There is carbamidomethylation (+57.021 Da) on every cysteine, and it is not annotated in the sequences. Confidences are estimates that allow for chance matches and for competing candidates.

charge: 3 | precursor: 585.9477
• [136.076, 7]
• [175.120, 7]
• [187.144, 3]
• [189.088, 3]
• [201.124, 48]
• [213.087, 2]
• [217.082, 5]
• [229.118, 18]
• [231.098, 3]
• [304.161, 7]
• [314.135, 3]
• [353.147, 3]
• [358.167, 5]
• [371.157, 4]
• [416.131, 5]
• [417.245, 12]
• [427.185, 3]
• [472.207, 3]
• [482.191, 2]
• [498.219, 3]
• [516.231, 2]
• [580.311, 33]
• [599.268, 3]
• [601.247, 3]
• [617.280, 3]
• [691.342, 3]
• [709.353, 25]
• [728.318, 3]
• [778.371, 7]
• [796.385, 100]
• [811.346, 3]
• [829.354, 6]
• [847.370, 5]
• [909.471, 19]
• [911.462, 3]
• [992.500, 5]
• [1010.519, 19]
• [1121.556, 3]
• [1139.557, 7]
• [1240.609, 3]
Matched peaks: 136.076 = Y immonium, 175.120 = y1, 189.088 = int. ES-CO, 201.124 = a2, 213.087 = int. TE-H2O, 217.082 = int. ES, 229.118 = b2, 231.098 = int. TE, 304.161 = y2, 417.245 = y3, 427.185 = b4-H2O, 498.219 = b5-H2O, 516.231 = b5, 580.311 = y4, 599.268 = b6-H2O, 617.280 = b6, 691.342 = y5-H2O, 709.353 = y5, 728.318 = b7-H2O, 778.371 = y6-H2O, 796.385 = y6, 829.354 = b8-H2O, 847.370 = b8, 909.471 = y7, 992.500 = y8-H2O, 1010.519 = y8, 1121.556 = y9-H2O, 1139.557 = y9, 1240.609 = y10
ID: DLESATETLSEYLER (near certain)
Precursor mass error: +0.1 ppm
Bond coverage: 11 of 14
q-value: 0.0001

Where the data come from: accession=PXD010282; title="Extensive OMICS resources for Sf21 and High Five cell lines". The study's record names Spodoptera frugiperda and Trichoplusia ni. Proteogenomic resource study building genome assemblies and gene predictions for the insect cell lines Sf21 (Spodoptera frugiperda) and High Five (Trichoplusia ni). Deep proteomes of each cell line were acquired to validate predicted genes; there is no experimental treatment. Sample conditions: strain: High Five; material: cells; extract: tryptic peptides, high pH reversed-phase prefractionated; method: MaxQuant Andromeda peak list, HCD FTMS. Proteolytic enzyme: trypsin. Where isotope peaks gave a fragment's charge, it was converted to its singly charged m/z.